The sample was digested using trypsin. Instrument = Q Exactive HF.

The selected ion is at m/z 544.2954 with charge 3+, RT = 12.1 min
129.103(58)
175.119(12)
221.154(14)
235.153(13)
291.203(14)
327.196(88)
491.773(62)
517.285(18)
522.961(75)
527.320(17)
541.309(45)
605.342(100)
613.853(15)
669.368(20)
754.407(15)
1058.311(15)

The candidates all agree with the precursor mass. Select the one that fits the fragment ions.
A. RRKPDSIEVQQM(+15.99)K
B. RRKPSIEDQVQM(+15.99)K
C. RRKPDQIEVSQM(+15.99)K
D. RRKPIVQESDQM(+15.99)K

A, that is, RRKPDSIEVQQM(+15.99)K.

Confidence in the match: very strong
Peak annotations: 605.342 [b10^2+]; 327.196 [b5^2+]; 522.961 [parent-64^3+]; 491.773 [b8^2+]; 129.103 [y1-18]; 541.309 [b9^2+]; 669.368 [b11^2+]; 221.154 [b3^2+]